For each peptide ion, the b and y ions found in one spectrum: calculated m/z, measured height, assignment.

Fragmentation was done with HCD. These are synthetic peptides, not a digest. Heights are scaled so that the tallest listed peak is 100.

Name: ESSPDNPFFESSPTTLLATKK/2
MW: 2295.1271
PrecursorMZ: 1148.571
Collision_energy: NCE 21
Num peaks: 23
275.208 8 y2+
376.255 14 y3+
447.293 16 y4+
516.194 6 b5+
560.377 17 y5+
630.237 28 b6+
833.956 19 y15++
874.358 9 b8+
890.978 75 y16++
948.491 5 y17++
972.609 41 y9+
997.017 100 y18++
1021.426 15 b9+
1040.533 43 y19++
1059.641 15 y10+
1084.050 23 y20++
1146.673 48 y11+
1275.715 35 y12+
1324.533 7 b12+
1422.784 22 y13+
1569.852 6 y14+
1666.905 44 y15+
1849.849 5 b17+

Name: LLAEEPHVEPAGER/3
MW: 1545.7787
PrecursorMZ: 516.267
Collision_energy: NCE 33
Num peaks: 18
175.119 22 y1+
181.095 3 y3++
227.175 25 b2+
361.183 2 y3+
447.725 23 y8++
496.251 86 y9++
529.273 27 y5+
560.773 7 y10++
622.320 2 b12++
625.294 12 y11++
658.315 21 y6+
660.813 100 y12++
717.355 30 y13++
757.384 19 y7+
790.409 3 b7+
894.443 7 y8+
991.496 11 y9+
1120.538 2 y10+

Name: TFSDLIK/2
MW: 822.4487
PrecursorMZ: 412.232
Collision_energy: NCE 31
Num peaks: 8
147.113 21 y1+
249.123 12 b2+
260.197 18 y2+
373.281 12 y3+
451.182 2 b4+
488.308 7 y4+
575.340 100 y5+
722.408 27 y6+

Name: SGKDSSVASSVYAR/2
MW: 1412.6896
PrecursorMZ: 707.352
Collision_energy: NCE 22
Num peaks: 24
175.119 8 y1+
246.156 9 y2+
273.156 24 b3+
388.183 43 b4+
409.219 17 y3+
475.215 22 b5+
508.288 5 y4+
562.247 20 b6+
595.320 17 y5+
635.325 44 y12++
661.315 48 b7+
663.836 12 y13++
682.352 51 y6+
732.352 28 b8+
753.389 100 y7+
819.384 12 b9+
852.457 34 y8+
906.416 3 b10+
939.489 33 y9+
1005.485 8 b11+
1026.521 40 y10+
1141.548 53 y11+
1168.548 4 b12+
1239.585 4 b13+

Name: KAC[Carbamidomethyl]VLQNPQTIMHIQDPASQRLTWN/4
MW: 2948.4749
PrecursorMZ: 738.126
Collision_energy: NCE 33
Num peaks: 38
133.061 100 y1+
200.139 9 b2+
286.665 2 b5++
319.140 21 y2+
350.694 5 b6++
360.170 10 b3+
407.716 5 b7++
420.188 3 y3+
452.735 3 y7++
456.242 11 b8++
459.238 40 b4+
533.272 10 y4+
536.780 12 y9++
570.795 4 b10++
572.323 45 b5+
680.342 7 y17+++
689.373 8 y5+
700.381 35 b6+
712.693 7 y18+++
761.387 11 b13++
783.395 15 y13++
806.411 9 b21+++
814.424 33 b7+
817.432 14 y6+
817.929 7 b14++
844.105 3 b22+++
848.915 7 y14++
877.788 5 b23+++
904.464 31 y7+
905.457 18 y15++
939.472 23 b16++
955.981 17 y16++
975.501 9 y8+
1068.536 11 y18++
1072.553 35 y9+
1125.558 4 y19++
1187.580 8 y10+
1315.639 3 y11+

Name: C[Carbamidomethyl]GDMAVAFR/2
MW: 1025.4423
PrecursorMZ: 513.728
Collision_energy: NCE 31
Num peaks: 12
175.119 42 y1+
218.059 27 b2+
322.187 15 y2+
333.086 100 b3+
393.224 64 y3+
464.127 5 b4+
492.293 65 y4+
535.164 4 b5+
563.330 95 y5+
694.370 67 y6+
809.397 49 y7+
866.419 45 y8+

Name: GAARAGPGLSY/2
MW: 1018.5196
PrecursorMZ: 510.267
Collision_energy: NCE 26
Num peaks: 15
129.066 5 b2+
182.081 46 y1+
269.113 75 y2+
376.214 13 b9++
410.719 8 y8++
419.730 19 b10++
446.238 24 y9++
484.263 6 b6+
536.271 5 y5+
581.315 4 b7+
638.337 14 b8+
751.421 100 b9+
820.431 11 y8+
838.453 39 b10+
891.468 6 y9+

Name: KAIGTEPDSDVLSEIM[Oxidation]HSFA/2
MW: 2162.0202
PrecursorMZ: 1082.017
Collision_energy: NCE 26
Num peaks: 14
313.223 21 b3+
461.214 40 y4+
471.293 22 b5+
600.335 100 b6+
608.250 31 y5+
812.415 39 b8+
920.443 76 b17++
937.408 39 y8+
963.959 89 b18++
982.451 40 y18++
1014.474 28 b10+
1037.494 93 b19++
1226.626 19 b12+
1563.700 23 y14+

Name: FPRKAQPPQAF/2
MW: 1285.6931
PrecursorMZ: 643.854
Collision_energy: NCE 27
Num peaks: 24
166.086 6 y1+
237.123 4 y2+
245.128 1 b2+
365.182 1 y3+
401.230 2 b3+
413.240 9 b7++
443.743 1 y8++
461.767 10 b8++
462.235 10 y4+
521.793 1 y9++
525.796 57 b9++
529.325 3 b4+
559.287 90 y5+
561.314 100 b10++
570.320 11 y10++
600.362 8 b5+
687.346 2 y6+
728.420 94 b6+
825.473 11 b7+
886.478 2 y8+
922.526 2 b8+
1042.579 1 y9+
1050.584 5 b9+
1121.621 1 b10+